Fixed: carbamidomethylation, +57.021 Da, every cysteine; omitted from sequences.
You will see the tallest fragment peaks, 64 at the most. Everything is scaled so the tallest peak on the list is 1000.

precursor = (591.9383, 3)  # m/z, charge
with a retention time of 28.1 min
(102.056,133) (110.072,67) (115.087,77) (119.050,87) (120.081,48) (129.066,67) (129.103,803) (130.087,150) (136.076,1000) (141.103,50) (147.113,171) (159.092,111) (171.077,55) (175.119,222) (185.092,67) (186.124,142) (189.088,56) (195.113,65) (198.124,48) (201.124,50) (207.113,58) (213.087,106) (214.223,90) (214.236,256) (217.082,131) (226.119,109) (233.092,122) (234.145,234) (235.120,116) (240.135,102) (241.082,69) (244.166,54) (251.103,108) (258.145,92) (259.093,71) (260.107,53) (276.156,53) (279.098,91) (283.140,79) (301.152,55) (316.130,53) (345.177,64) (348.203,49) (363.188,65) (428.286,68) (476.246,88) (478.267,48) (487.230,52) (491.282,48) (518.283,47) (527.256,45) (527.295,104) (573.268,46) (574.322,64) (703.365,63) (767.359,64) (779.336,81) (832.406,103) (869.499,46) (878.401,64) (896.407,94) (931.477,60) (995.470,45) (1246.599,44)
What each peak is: y1 (147.113), y2 (234.145), y3 (363.188), y4 (491.282), y6 (767.359), y7 (896.407), y8 (995.470), b2 (279.098), b6 (779.336), b7 (878.401), y1-H2O (129.103), y1-NH3 (130.087), y3-H2O (345.177), y5-CH4SO (574.322), y6-CH4SO (703.365), y7-CH4SO (832.406), y8-CH4SO (931.477), y10-CH4SO (1246.599), a2 (251.103), int. DGK (301.152), int. DGKW (487.230), imm(E) (102.056), imm(Y) (136.076), imm(W) (159.092)
Matches:
1) YDGKWEVEEM(ox)KESK [confident]
Formula: C77H116N18O28S; Monoisotopic mass: 1772.7927 Da; Precursor mass error: +0.2 ppm; Explained intensity: 54%; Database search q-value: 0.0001; Taxon: Homo sapiens; Precursor neutral mass: 1772.793 Da

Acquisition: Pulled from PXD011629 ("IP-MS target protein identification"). The protein sample was treated with trypsin for digestion. Note that fragmentation was by HCD.